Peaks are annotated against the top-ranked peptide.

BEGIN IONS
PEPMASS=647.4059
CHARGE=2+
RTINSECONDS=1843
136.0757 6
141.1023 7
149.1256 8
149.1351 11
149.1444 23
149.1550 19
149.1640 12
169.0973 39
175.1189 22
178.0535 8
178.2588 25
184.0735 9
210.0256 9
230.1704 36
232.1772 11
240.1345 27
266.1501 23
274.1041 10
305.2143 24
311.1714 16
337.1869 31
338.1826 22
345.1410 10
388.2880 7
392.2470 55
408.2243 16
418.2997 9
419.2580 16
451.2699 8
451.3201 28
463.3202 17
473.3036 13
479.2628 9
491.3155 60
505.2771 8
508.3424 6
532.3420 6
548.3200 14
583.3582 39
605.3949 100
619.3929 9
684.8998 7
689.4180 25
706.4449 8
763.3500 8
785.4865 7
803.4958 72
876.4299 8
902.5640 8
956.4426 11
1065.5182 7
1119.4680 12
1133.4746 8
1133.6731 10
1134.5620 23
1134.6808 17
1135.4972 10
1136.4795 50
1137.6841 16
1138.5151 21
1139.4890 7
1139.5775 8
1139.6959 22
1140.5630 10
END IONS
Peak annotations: 451.3201 -> y1; 508.3424 -> y2; 605.3949 -> y3; 706.4449 -> y4; 803.4958 -> y5; 902.5640 -> y6; 392.2470 -> b1; 491.3155 -> b2; 689.4180 -> b4; 785.4865 -> y5-H2O; 473.3036 -> b2-H2O; 463.3202 -> a2; 305.2143 -> whole tag
Top hit: [TMTpro]-SVPTPGK[TMTpro], 0.99
Theoretical neutral mass: 1292.7949 Da; Mass error: +1.8 ppm; Share of listed intensity explained: 35%; Organism: Mus musculus; Residues whose order the peaks leave open: none

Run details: Sample from Mus musculus. The enzyme used for digestion was trypsin. Mass spectrometer: Orbitrap Fusion Lumos. Fragmentation method: HCD.